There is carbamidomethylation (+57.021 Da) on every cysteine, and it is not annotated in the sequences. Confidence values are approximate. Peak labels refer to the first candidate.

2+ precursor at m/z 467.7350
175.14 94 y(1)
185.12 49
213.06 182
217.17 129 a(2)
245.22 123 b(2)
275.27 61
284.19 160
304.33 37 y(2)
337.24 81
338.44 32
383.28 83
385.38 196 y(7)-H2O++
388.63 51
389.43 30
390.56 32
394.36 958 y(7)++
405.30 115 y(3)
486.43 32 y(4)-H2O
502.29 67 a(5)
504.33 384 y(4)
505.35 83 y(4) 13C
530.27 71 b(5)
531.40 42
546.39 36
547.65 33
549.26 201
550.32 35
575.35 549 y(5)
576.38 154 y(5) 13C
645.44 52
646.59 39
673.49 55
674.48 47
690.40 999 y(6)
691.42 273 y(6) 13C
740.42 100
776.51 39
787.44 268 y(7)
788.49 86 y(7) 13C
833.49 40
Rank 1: FPDAVTER (very strong)
Modified residues: none
Chemical formula: C41H63N11O14
Monoisotopic mass: 933.4556 Da
Mass error: -0.2 ppm
Matched intensity: 76%
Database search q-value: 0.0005
Measured neutral mass: 933.455 Da
Order taken from the database: none

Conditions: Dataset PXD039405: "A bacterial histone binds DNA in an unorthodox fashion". Sample details: organism: Bdellovibrio bacteriovorus; material: cells; extract: sucrose gradient top fraction (soluble cytosolic proteins); method: LTQ Orbitrap Velos, CID, 120 min stepped gradient. Digestion protease: trypsin. Which fragmentation method? CID. Fragment m/z values are accurate only to about 0.5.